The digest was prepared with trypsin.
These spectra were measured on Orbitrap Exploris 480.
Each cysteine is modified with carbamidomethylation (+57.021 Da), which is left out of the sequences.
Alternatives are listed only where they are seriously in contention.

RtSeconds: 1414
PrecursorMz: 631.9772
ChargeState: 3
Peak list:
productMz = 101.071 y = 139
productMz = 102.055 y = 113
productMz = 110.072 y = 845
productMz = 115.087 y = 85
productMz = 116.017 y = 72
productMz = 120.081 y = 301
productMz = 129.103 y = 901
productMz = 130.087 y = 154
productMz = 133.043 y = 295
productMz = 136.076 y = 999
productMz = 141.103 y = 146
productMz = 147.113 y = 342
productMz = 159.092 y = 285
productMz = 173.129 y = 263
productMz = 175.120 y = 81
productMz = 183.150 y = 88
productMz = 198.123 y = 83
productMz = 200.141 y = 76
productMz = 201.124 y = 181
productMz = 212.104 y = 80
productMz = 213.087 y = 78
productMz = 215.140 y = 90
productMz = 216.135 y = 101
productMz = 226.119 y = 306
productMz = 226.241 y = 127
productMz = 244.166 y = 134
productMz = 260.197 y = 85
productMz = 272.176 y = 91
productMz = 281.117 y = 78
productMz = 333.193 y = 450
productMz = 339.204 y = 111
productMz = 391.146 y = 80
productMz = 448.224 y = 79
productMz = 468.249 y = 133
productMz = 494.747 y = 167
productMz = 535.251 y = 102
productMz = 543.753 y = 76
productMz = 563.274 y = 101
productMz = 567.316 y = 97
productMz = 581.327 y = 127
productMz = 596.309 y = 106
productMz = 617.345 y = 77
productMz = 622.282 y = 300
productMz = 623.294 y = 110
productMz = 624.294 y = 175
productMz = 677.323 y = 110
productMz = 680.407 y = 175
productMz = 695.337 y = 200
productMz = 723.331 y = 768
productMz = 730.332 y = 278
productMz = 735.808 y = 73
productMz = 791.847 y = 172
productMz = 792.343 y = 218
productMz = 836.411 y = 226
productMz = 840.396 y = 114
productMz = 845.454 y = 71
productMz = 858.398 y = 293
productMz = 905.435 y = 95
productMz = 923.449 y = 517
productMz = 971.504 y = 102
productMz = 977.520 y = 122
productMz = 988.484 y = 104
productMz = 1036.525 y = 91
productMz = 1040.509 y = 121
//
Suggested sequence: SKYAASSYLSLTSSDWK (very strong)
Modifications: none; Elemental formula: C85H128N20O29; Theoretical neutral mass: 1892.9156 Da; Precursor error: -3.1 ppm; Intensity explained: 54%; Bonds covered: 11 of 16; Measured neutral mass: 1892.910 Da; Peptide ends: one end was not made by the enzyme; Stretches of unproven order: S1-K2, Y3-S7
Ions assigned:
129.103 → y1-H2O
130.087 → y1-NH3
136.076 → immonium Y
147.113 → y1
159.092 → immonium W
173.129 → internal-LS-CO
198.123 → b2-H2O
201.124 → internal-LS
215.140 → internal-LT
216.135 → b2
333.193 → y2
391.146 → internal-TSSD
448.224 → y3
535.251 → y4
622.282 → y5
677.323 → b7-H2O
695.337 → b7
723.331 → y6
836.411 → y7
840.396 → b8-H2O
858.398 → b8
905.435 → y8-H2O
923.449 → y8
1036.525 → y9
1040.509 → b10-H2O